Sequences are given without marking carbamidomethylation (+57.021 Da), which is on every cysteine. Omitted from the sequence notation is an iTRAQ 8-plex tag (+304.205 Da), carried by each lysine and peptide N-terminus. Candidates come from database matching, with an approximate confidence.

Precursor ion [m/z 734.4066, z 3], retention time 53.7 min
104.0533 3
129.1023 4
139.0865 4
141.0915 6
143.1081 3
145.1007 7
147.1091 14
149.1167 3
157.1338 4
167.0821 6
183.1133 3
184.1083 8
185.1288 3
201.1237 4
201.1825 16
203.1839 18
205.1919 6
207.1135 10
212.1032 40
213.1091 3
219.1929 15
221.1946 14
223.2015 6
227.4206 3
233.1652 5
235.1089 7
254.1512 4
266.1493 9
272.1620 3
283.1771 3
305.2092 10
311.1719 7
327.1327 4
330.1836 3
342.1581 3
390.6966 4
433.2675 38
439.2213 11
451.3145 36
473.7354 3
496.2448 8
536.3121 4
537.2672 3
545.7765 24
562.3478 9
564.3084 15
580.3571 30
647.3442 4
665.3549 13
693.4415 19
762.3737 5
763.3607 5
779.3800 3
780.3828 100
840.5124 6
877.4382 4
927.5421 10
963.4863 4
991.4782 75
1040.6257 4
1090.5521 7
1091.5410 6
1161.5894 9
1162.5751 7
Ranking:
  QMTDPNVALSFLEK (99%)
Elemental formula: C84[13C]14H161N23[15N]2O29S
Calculated monoisotopic mass: 2200.2023 Da
Matched intensity: 69%
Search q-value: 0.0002
Neutral mass: 2200.198 Da
Order not fixed by the main ion series: none
Explained peaks: 104.0533 (imm(M)); 157.1338 (AL-CO internal); 183.1133 (LS-H2O internal); 184.1083 (PN-CO internal); 185.1288 (AL internal); 201.1237 (LS internal); 207.1135 (SF-CO internal); 212.1032 (PN internal); 213.1091 (PN internal 13C); 235.1089 (SF internal); 305.2092 (intact tag); 311.1719 (PNV internal); 433.2675 (b1); 451.3145 (y1); 536.3121 (a2); 562.3478 (y2-H2O); 564.3084 (b2); 580.3571 (y2); 647.3442 (b3-H2O); 665.3549 (b3); 693.4415 (y3); 762.3737 (b4-H2O); 763.3607 (b4-NH3); 780.3828 (b4); 840.5124 (y4); 877.4382 (b5); 927.5421 (y5); 963.4863 (a6); 991.4782 (b6); 1040.6257 (y6); 1090.5521 (b7); 1161.5894 (b8)

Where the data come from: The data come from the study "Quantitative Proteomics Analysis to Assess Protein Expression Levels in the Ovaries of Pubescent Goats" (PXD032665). Sample from Capra hircus. Sample conditions: strain: Anhui white goat; material: ovary; itraq mix: prepubertal and pubertal ovaries. Digestion was done with trypsin. Analysis was carried out on Q Exactive HF.